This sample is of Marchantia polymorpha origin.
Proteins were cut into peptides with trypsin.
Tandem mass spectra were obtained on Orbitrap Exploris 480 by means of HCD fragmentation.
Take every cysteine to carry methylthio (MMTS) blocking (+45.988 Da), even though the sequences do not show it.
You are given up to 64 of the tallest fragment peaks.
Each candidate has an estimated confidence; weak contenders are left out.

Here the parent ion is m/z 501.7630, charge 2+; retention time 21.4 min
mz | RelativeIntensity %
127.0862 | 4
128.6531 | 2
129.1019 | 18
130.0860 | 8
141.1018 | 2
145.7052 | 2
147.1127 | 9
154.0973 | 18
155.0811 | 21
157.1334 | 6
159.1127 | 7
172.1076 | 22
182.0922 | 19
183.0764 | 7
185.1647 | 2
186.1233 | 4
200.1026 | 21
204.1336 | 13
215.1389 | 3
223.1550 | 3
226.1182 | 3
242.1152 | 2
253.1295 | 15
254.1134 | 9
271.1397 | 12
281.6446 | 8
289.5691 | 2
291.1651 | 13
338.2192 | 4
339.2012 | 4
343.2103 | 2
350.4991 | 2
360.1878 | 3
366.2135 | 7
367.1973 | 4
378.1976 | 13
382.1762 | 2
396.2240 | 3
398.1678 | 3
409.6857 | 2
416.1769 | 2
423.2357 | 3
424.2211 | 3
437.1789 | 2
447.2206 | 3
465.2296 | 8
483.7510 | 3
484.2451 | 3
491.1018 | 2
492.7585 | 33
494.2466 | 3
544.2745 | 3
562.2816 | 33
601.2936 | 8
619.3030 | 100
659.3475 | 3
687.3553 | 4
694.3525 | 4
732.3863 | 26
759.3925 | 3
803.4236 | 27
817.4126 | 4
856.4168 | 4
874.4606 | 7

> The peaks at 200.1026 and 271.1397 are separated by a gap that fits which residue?
The gap is 71.0371, which matches alanine (A), residue mass 71.0371.

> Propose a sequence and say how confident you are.
#1 QAALGPSSSGK | 99%

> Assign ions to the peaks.
127.0862 = GP-CO internal, 129.1019 = y1-H2O, 130.0860 = y1-NH3, 147.1127 = y1, 155.0811 = GP internal, 172.1076 = a2, 182.0922 = b2-H2O, 183.0764 = b2-NH3, 186.1233 = y2-H2O, 200.1026 = b2, 204.1336 = y2, 242.1152 = GPS internal, 253.1295 = b3-H2O, 254.1134 = b3-NH3, 271.1397 = b3, 281.6446 = y6(2+), 291.1651 = y3, 339.2012 = ALGP internal, 360.1878 = y4-H2O, 366.2135 = b4-H2O, 367.1973 = b4-NH3, 378.1976 = y4, 416.1769 = PSSSG internal, 423.2357 = b5-H2O, 424.2211 = b5-NH3, 447.2206 = y5-H2O, 465.2296 = y5, 492.7585 = prec-H2O(2+), 544.2745 = y6-H2O, 562.2816 = y6, 601.2936 = y7-H2O, 619.3030 = y7, 694.3525 = b8-H2O, 732.3863 = y8, 803.4236 = y9, 856.4168 = b10, 874.4606 = y10

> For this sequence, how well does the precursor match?
A theoretical m/z of 501.7644 puts the error at -2.7 ppm.

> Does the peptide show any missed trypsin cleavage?
None.

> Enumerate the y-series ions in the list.
y1, y2, y3, y4, y5, y6, y7, y8, y9 and y10.